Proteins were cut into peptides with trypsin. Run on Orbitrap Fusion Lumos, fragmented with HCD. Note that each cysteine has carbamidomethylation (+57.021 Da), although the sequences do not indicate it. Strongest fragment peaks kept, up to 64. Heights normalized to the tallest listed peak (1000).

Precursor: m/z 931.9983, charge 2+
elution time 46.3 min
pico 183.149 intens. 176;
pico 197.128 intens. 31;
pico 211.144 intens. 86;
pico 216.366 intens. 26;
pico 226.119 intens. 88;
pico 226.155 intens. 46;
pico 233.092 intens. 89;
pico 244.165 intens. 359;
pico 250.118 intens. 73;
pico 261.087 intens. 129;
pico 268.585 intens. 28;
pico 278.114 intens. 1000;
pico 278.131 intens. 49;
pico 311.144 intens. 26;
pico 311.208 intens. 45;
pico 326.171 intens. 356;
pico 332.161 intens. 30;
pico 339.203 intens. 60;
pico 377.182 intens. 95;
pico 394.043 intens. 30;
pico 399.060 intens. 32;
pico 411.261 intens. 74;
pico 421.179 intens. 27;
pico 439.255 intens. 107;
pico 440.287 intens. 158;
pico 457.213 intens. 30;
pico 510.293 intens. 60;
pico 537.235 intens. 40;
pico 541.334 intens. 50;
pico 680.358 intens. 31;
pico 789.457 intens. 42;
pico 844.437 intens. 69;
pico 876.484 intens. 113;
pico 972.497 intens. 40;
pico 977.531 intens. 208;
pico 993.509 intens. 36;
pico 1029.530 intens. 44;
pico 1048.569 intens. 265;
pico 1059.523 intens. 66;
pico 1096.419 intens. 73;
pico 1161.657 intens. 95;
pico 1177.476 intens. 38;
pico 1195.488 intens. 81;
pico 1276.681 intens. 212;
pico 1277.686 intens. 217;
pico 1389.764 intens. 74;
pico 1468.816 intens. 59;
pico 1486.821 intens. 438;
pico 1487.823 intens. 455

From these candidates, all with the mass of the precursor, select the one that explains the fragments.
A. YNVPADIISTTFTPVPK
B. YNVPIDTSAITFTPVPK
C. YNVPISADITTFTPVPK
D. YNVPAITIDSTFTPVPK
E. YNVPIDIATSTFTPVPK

E; YNVPIDIATSTFTPVPK.

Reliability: very strong, 99%
Annotated peaks: PI-CO internal = 183.15 | VP internal = 197.13 | PI internal = 211.14 | y2-H2O = 226.16 | y2 = 244.17 | a2 = 250.12 | b2-NH3 = 261.09 | b2 = 278.11 | PID internal = 326.17 | b3 = 377.18 | PIDI internal = 439.26 | y4 = 440.29 | b4-NH3 = 457.21 | PIDIA internal = 510.29 | y5 = 541.33 | y7 = 789.46 | y8 = 876.48 | y9 = 977.53 | y10 = 1048.57 | y11 = 1161.66 | y12 = 1276.68 | y12 iso1 = 1277.69 | y13 = 1389.76 | y14-H2O = 1468.82 | y14 = 1486.82 | y14 iso1 = 1487.82